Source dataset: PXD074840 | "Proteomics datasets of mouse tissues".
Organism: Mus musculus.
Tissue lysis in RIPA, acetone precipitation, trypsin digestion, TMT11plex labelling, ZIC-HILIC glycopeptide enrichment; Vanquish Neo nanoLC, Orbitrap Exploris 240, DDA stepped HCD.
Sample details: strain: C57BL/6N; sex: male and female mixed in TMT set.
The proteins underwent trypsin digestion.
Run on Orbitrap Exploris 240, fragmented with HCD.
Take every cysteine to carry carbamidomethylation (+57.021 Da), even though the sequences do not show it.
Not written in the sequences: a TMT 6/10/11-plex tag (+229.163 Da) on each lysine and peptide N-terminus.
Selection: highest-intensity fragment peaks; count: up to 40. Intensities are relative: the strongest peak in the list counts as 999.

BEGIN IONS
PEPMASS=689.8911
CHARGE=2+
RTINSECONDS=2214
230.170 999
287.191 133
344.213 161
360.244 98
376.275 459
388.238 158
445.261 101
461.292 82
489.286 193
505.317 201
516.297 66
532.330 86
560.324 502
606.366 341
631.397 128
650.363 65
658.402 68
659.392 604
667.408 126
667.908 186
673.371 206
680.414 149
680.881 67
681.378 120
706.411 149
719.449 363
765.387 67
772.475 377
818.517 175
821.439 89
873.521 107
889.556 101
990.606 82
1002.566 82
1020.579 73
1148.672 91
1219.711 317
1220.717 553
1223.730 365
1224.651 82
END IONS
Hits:
- NTLDCGLK, secure
Modifications: only the fixed ones; Molecular formula: C53[13C]8H105N13[15N]2O18S; Explained intensity: 28%; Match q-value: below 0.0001; Protein: Tricarboxylate transport protein, mitochondrial (Slc25a1, Q8JZU2); Protein's organism: Mus musculus; Order not fixed by the main ion series: C5-L7
Peak annotations:
230.17 → whole tag
344.21 → b1
376.28 → y1
445.26 → b2
673.37 → b4
680.88 → p-H2O^2
681.38 → p-NH3^2
706.41 → y4
821.44 → y5